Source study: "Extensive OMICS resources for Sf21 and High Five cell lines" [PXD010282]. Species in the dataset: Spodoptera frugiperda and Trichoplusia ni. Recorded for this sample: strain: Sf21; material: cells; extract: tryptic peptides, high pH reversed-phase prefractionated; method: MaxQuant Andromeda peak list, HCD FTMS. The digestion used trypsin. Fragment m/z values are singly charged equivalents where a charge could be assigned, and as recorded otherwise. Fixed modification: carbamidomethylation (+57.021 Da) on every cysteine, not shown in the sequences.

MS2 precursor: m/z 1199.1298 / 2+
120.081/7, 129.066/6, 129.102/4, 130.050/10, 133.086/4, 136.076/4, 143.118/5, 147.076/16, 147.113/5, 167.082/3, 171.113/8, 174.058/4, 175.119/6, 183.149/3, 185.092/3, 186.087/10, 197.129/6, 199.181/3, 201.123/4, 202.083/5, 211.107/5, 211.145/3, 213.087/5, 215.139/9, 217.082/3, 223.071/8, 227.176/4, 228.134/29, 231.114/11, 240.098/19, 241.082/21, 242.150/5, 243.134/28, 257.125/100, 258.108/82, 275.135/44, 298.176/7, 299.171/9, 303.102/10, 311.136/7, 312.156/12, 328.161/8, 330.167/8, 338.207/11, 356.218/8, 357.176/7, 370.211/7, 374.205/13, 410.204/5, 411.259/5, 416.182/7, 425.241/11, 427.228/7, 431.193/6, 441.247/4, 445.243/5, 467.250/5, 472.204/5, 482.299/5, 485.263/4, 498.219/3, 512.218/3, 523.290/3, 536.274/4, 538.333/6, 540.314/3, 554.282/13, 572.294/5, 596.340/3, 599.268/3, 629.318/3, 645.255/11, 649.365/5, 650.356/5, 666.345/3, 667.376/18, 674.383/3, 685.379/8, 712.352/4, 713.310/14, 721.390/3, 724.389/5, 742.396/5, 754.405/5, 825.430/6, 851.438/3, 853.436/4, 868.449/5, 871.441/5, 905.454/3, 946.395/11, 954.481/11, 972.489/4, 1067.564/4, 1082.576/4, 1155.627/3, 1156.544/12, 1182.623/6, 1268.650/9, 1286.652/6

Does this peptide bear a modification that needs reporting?
None.

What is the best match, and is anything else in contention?
1. ELLESLGETINSPSIIANAAVQQ: almost certain, 99%

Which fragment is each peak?
y1-H2O = 129.066 | y1-NH3 = 130.050 | y1 = 147.076 | a2 = 215.139 | internal AAV = 242.150 | b2 = 243.134 | y2-H2O = 257.125 | y2-NH3 = 258.108 | y2 = 275.135 | internal PSI = 298.176 | internal IAN = 299.171 | internal LES-H2O = 312.156 | internal ANAA = 328.161 | internal LES = 330.167 | b3-H2O = 338.207 | b3 = 356.218 | y3-NH3 = 357.176 | internal IANA = 370.211 | y3 = 374.205 | internal PSII = 411.259 | y4-H2O = 427.228 | y4 = 445.243 | b4-H2O = 467.250 | internal PSIIA = 482.299 | b4 = 485.263 | b5-H2O = 554.282 | b5 = 572.294 | internal PSIIAN = 596.340 | b6 = 685.379 | b7-H2O = 724.389 | b7 = 742.396 | b8-H2O = 853.436 | b8 = 871.441 | b9-H2O = 954.481 | b9 = 972.489 | b10-H2O = 1067.564 | b12-H2O = 1268.650 | b12 = 1286.652

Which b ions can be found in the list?
b2, b3, b4, b5, b6, b7, b8, b9 and b12.

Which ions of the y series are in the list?
y1, y2, y3 and y4.